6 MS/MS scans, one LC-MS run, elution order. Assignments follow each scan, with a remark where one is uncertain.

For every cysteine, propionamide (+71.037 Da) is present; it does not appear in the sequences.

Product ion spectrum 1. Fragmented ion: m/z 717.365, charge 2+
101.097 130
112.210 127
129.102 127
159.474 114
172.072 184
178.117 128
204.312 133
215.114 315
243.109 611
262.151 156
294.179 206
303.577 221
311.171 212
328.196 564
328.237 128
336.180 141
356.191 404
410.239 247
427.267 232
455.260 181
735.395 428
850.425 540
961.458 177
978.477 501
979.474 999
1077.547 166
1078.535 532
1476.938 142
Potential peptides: {"GGGALVEN[+0.9840]TTTGLSR": "99%"}
PTMs: deamidation on N8
Molecular formula: C58H100N18O24
Monoisotopic mass: 1432.7158 Da
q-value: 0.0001
Protein's organism: Bos taurus
Identified fragments:
b_3	172.072
a_4	215.114
b_4	243.109
y_2	262.151
a_5	328.196
b_5	356.191
a_6	427.267
b_6	455.260
y_7	735.395
y_8	850.425
y_9-H2O	961.458
y_9	979.474
y_10	1078.535

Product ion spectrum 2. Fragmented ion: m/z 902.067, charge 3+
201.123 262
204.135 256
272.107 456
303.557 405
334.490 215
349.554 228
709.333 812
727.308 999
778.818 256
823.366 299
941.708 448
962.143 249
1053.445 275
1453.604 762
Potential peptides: {"EVYEGEVTELTPCETENPMGGYGK with an M+1 precursor": "60%"}
Identified fragments:
a_2	201.123
y_2	204.135
internal PC	272.107
y_7	709.333
y_13²⁺	727.308
y_8	823.366
y_13	1453.604

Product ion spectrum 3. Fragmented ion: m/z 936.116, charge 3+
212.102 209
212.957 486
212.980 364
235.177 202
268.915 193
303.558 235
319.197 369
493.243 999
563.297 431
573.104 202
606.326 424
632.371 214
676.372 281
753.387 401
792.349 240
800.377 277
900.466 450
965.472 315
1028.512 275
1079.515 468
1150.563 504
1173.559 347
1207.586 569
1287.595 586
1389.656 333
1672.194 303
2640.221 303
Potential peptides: {"HTGPGILSMANAGPNTN[+0.9840]GSQFFICTAK": "65%", "HTGPGILSMANAGPNTNGSQ[+0.9840]FFICTAK": "25%"}
Too few site-determining ions to place the modification firmly.
Identified fragments under the best match:
internal PN	212.102
y_3	319.197
y_4	493.243
b_6	563.297
y_5	606.326
b_7	676.372
y_6	753.387
y_14²⁺	800.377
y_7	900.466
b_10	965.472
y_8	1028.512
b_11	1079.515
b_12	1150.563
b_13	1207.586
y_11	1287.595

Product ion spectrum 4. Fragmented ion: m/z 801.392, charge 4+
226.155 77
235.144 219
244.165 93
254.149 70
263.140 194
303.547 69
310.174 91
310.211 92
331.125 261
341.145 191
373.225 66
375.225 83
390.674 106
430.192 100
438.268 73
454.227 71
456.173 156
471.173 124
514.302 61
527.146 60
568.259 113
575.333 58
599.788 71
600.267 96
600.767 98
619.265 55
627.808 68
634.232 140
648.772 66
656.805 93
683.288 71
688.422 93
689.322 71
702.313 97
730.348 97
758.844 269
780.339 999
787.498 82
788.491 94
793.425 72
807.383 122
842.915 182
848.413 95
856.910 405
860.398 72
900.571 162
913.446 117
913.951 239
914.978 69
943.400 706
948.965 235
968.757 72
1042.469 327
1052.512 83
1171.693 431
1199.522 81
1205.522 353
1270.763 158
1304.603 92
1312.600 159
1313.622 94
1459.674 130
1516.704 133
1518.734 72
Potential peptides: {"DPQDPIM[+15.9949]KEEIFGPVLAVYVYPDEEYK with an M+2 precursor": "95%"}
PTMs: oxidation on M7
Molecular formula: C148H218N30O47S
Monoisotopic mass: 3199.5311 Da
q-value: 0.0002
Protein's organism: Bos taurus
Identified fragments:
internal VY-CO	235.144
internal GPV	254.149
internal VY	263.140
y_2	310.174
internal PVL	310.211
b_3	341.145
y_6²⁺	390.674
internal QDPI	454.227
b_4	456.173
internal PDEE	471.173
y_4	568.259
b_10²⁺	600.267
b_10²⁺ isotope	600.767
internal PDEEY	634.232
b_11²⁺	656.805
y_5	683.288
b_12²⁺	730.348
b_13²⁺	758.844
y_6	780.339
b_14²⁺	807.383
y_14²⁺	842.915
b_15²⁺	856.910
b_16²⁺	913.446
b_16²⁺ isotope	913.951
y_7	943.400
b_17²⁺	948.965
y_8	1042.469
b_10	1199.522
y_9	1205.522
y_10	1304.603
b_11	1312.600
b_12	1459.674
b_13	1516.704

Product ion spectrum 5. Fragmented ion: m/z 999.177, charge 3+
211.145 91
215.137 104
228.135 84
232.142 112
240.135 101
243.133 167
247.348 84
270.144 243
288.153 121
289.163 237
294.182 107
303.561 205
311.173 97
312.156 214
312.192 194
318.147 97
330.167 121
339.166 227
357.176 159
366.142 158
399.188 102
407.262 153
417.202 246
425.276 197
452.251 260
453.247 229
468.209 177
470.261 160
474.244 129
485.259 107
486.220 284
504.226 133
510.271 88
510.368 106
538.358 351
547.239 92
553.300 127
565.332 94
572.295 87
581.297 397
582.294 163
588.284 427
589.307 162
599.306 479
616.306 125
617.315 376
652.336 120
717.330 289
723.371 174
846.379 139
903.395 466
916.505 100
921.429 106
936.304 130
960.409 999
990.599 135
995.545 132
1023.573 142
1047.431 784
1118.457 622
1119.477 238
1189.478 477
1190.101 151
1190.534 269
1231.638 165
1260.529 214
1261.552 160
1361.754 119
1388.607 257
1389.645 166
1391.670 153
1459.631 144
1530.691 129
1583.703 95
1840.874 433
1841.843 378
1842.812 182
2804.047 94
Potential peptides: {"SSLESIPLTLLPAAAAAGAAAASGGEEGGGGAGGR with an M+1 precursor": "99%"}
PTMs: none
Molecular formula: C125H208N38O47
Monoisotopic mass: 2993.5054 Da
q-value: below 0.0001
Protein's organism: Bos taurus
Identified fragments:
internal IP	211.145
internal LT	215.137
y_2	232.142
internal PAA	240.135
internal LE	243.133
b_3-H2O	270.144
b_3	288.153
y_3	289.163
internal PLT-H2O	294.182
internal PAAA	311.173
internal SLE-H2O	312.156
internal PLT	312.192
internal SLE	330.167
b_4-H2O	399.188
b_4	417.202
internal IPLT	425.276
internal PAAAAA	453.247
y_6	474.244
b_5-H2O	486.220
b_5	504.226
internal PLTLL	538.358
y_8	588.284
b_6-H2O	599.306
b_6	617.315
y_9	717.330
y_10	846.379
y_11	903.395
y_12	960.409
b_10-H2O	1023.573
y_13	1047.431
y_18	1388.607
y_19	1459.631
y_20	1530.691
y_21-H2O	1583.703
y_24	1840.874

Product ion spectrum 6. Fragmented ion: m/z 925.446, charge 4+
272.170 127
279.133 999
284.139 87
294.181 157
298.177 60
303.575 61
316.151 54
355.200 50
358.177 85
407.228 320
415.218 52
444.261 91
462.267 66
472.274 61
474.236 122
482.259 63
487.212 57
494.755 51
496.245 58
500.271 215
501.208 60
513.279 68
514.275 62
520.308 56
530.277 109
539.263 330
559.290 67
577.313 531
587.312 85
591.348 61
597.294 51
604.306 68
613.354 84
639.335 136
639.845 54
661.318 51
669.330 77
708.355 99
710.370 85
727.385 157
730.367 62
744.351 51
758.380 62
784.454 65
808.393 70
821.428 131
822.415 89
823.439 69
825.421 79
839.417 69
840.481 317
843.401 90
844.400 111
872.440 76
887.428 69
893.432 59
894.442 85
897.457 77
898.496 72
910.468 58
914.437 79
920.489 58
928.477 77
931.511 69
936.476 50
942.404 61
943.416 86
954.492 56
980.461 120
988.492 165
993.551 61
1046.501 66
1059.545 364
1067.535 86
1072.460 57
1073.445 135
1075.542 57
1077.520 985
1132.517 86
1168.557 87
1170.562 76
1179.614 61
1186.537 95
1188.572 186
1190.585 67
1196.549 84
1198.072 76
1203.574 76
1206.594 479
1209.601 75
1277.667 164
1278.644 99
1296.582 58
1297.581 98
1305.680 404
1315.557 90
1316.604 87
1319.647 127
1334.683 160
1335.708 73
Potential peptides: {"KIGYNPDTVAFVPISGWNGDDMLEPSANMPWFK with an M+2 precursor": "80%", "KIGYNPDTVAFVPISGWN[+0.9840]GDDMLEPSANMPWFK with an M+1 precursor": "5%"}
A deamidated peptide is hard to tell from a heavier isotope of the unmodified one.
Protein's organism: Bos taurus
Identified fragments under the best match:
y_2	294.181
internal PIS	298.177
internal DTV	316.151
internal PISG	355.200
b_4-H2O	444.261
b_4	462.267
b_9²⁺	494.755
internal PSANM	501.208
b_10²⁺	530.277
y_9²⁺	539.263
b_5-NH3	559.290
y_4	577.313
y_5	708.355
b_16-H2O²⁺	821.428
y_7	893.432
y_7 isotope	894.442
y_8	980.461
b_9	988.492
b_10	1059.545
y_9	1077.520
y_21²⁺	1196.549
b_11	1206.594
b_12	1305.680
y_11	1319.647

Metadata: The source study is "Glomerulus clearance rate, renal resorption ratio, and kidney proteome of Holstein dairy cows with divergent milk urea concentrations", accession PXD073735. The sample was obtained from Bos taurus. Digested with trypsin. The spectra were recorded on Q Exactive HF.